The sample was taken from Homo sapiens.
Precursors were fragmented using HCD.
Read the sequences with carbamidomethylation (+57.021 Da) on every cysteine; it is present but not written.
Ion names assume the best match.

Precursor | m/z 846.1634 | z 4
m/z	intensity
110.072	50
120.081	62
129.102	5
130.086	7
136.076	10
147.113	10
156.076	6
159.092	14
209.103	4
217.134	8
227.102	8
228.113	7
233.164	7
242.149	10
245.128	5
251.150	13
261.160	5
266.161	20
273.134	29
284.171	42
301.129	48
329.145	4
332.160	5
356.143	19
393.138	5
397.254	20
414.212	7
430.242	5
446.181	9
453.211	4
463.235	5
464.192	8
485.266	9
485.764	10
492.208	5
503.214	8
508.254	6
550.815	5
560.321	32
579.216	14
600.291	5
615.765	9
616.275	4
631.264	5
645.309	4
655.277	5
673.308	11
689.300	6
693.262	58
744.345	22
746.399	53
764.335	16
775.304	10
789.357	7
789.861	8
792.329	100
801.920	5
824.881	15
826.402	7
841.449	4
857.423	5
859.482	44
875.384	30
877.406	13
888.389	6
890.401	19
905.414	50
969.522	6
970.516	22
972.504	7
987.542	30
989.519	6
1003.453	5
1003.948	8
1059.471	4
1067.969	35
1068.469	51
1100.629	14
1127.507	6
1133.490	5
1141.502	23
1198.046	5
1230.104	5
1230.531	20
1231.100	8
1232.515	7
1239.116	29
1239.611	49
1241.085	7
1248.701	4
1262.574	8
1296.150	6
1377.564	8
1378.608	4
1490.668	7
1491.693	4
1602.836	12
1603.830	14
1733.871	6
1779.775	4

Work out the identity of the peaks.
110.072 (Imm-H), 120.081 (Imm-F), 129.102 (y1-H2O), 130.086 (y1-NH3), 136.076 (Imm-Y), 147.113 (y1), 159.092 (Imm-W), 209.103 (int. HA), 217.134 (int. PF-CO), 227.102 (int. PE), 233.164 (int. FL-CO), 242.149 (int. LQ), 245.128 (int. PF), 251.150 (int. LH), 261.160 (int. FL), 266.161 (y2-H2O), 273.134 (a2), 284.171 (y2), 301.129 (b2), 329.145 (int. DNV), 332.160 (int. PFS), 356.143 (int. PEE), 393.138 (int. YDN), 397.254 (y3), 414.212 (int. YLH), 430.242 (y6++), 446.181 (b3-H2O), 453.211 (b7++), 463.235 (int. LWY), 464.192 (b3), 485.764 (y7-NH3++), 492.208 (int. YDNV), 503.214 (int. PEEF), 550.815 (y8++), 560.321 (y4), 579.216 (b4), 600.291 (int. WYLH), 673.308 (int. PFSGFH), 693.262 (b5), 746.399 (y5), 764.335 (a6), 775.304 (b6-NH3), 789.357 (b13++), 789.861 (b13++ isotope), 792.329 (b6), 801.920 (y12++), 824.881 (b14++), 826.402 (y20+++), 859.482 (y6), 888.389 (b7-NH3), 890.401 (b15++), 905.414 (b7), 970.516 (y7-NH3), 987.542 (y7), 1003.453 (b17++), 1003.948 (b17++ isotope), 1067.969 (b18++), 1068.469 (b18++ isotope), 1100.629 (y8), 1141.502 (b19++), 1198.046 (b20++), 1230.104 (y20-H2O++), 1239.116 (y20++), 1239.611 (y20++ isotope), 1602.836 (y12), 1603.830 (y12 isotope), 1733.871 (y13)

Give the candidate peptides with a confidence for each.
HYYDNVLPFSGFHAMPEEFLQLWYLHK
Reliability: 99%